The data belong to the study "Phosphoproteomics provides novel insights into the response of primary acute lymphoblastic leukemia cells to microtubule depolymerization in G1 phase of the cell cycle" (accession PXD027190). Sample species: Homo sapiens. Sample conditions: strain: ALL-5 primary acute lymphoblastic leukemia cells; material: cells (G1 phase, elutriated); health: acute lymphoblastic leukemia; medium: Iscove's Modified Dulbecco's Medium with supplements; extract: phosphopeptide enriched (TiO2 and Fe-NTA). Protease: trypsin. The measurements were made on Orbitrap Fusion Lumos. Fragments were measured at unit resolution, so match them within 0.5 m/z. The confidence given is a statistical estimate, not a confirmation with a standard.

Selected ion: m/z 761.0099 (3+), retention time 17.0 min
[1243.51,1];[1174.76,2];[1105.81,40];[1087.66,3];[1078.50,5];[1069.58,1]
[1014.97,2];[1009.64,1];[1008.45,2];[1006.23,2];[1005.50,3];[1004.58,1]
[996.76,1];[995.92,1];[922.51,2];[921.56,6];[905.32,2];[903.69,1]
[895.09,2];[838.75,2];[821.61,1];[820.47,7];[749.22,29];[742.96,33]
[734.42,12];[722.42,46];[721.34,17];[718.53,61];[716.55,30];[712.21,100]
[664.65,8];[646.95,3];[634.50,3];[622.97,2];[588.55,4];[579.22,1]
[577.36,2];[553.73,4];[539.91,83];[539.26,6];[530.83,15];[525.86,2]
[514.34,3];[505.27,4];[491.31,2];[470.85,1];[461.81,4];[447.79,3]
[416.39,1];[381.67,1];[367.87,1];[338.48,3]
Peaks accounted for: y5+ at 577.36, y6+ at 664.65, y7+ at 721.34, y8+ at 820.47, y9+ at 921.56, y10+ at 1008.45, y11+ at 1105.81, b3++ at 338.48, y11-H2O+ at 1087.66, y12-H3PO4+ at 1174.76, b7-H3PO4+ at 1078.50, b7-H3PO4++ at 539.91, b10-H2O++ at 722.42, a4+ at 734.42, y8+ isotope at 821.61
Sequence: [TMT6plex]-C[Carbamidomethyl]RESC[Carbamidomethyl]SS[Phospho]PSTVGSSLTTR
Probability correct: 98%
Next best: -
Modified residues: a TMT 6/10/11-plex tag on the N-terminus, carbamidomethylation on C1, carbamidomethylation on C5 and phosphorylation on S7
Molecular formula: C83[13C]4H151N27[15N]O37PS2
Precursor error: +0.0 ppm
Cleavages seen: 8 of 17
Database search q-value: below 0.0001
Protein: BRCA2-interacting transcriptional repressor EMSY (EMSY, Q7Z589)
Protein positions: 1207-1224
Residues the ladder does not order: C1-E3, S4-S7, S14-R18